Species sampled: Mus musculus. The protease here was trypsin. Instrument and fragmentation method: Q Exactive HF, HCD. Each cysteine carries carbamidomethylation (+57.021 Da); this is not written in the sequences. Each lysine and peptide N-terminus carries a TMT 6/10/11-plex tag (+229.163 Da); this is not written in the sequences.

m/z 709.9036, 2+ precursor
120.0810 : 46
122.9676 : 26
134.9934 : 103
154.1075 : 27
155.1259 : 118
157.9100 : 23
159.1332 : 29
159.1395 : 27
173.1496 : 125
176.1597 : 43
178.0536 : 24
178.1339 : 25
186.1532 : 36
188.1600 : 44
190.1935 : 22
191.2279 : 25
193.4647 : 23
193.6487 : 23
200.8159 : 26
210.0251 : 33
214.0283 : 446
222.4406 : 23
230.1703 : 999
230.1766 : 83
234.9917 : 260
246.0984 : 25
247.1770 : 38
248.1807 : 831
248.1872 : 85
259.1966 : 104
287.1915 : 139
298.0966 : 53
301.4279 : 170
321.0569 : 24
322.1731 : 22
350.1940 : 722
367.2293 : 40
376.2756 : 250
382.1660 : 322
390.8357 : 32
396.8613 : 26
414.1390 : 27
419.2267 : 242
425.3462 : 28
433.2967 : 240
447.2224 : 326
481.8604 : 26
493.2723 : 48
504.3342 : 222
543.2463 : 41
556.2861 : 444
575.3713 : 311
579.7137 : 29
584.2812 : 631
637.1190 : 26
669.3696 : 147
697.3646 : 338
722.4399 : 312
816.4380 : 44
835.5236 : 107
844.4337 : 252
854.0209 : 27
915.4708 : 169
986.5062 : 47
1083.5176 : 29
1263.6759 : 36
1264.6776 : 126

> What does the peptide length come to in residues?
9 residues in total.

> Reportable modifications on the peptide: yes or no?
No.

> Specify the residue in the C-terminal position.
K = lysine.

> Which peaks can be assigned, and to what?
- 120.0810: Imm-F
- 230.1703: cleaved tag
- 259.1966: a1
- 287.1915: b1
- 298.0966: int CH
- 376.2756: y1
- 419.2267: a2
- 433.2967: y2
- 447.2224: b2
- 504.3342: y3
- 556.2861: a3
- 575.3713: y4
- 584.2812: b3
- 669.3696: a4
- 697.3646: b4
- 722.4399: y5
- 816.4380: a5
- 835.5236: y6
- 844.4337: b5
- 915.4708: b6
- 986.5062: b7

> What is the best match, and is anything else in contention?
GCHLFAAGK (prob. 0.99)